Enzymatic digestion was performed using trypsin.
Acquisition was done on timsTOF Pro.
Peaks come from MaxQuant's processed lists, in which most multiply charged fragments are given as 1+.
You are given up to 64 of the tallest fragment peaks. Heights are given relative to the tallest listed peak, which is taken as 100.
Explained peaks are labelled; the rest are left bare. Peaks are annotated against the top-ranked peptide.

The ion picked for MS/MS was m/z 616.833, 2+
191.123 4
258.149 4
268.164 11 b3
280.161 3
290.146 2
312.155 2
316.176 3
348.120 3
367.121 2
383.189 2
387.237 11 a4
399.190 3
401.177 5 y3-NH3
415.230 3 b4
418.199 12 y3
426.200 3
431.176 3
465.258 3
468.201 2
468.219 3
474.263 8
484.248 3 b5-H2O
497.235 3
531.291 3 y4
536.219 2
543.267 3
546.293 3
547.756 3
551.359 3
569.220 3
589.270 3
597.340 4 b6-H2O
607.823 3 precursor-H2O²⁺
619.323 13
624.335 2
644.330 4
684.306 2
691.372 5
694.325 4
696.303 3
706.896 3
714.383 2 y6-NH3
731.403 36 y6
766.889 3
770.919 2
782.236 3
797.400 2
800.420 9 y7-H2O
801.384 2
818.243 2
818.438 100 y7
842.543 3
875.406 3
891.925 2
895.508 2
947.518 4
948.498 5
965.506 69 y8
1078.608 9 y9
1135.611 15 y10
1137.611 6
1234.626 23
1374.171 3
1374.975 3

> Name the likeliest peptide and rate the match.
PGLFSLSLNER
Chance of being right: 0.99
Alternatives: none in contention

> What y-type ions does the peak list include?
y3, y4, y6, y7, y8, y9 and y10.